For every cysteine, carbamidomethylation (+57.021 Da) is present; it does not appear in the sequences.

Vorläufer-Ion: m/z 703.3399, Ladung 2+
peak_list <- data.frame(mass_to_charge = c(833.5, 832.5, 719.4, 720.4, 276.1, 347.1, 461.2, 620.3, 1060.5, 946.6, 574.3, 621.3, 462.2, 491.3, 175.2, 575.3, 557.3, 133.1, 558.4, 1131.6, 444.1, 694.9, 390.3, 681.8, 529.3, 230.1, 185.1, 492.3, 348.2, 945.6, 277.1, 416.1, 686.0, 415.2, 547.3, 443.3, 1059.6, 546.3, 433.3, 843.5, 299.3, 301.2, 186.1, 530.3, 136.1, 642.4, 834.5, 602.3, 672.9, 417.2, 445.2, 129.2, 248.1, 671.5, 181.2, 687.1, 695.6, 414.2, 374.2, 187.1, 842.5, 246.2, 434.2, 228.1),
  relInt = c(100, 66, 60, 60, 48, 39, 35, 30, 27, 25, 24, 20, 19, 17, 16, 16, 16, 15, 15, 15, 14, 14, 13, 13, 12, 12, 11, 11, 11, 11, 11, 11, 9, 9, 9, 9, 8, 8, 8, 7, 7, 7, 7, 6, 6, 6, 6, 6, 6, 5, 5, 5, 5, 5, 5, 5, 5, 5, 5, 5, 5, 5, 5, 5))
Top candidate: CDANIIVETGSAR [99%]
Calculated mass: 1404.6667 Da
Precursor mass error: -1.1 ppm
Matched intensity: 46%
Observed mass: 1404.665 Da
Order not shown by the fragments: C1-D2, G10-S11
Fragment annotation:
| m/z | ion |
|---|---|
| 133.1 | a1 |
| 175.2 | y1 |
| 246.2 | y2 |
| 248.1 | a2 |
| 276.1 | b2 |
| 347.1 | b3 |
| 390.3 | y4 |
| 433.3 | a4 |
| 443.3 | b4-H2O |
| 444.1 | b4-NH3 |
| 445.2 | b4-NH3 13C |
| 461.2 | b4 |
| 491.3 | y5 |
| 546.3 | a5 |
| 557.3 | b5-NH3 |
| 574.3 | b5 |
| 602.3 | y6-H2O |
| 620.3 | y6 |
| 719.4 | y7 |
| 832.5 | y8 |
| 945.6 | y9 |
| 1059.6 | y10 |

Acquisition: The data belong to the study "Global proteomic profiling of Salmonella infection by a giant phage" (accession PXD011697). The sample: organism: Salmonella enterica serovar Typhimurium; material: cells; medium: M9CA medium with glucose. Digested with trypsin. Recorded on Orbitrap Fusion Lumos. The fragment scans are low resolution (about ±0.5 m/z).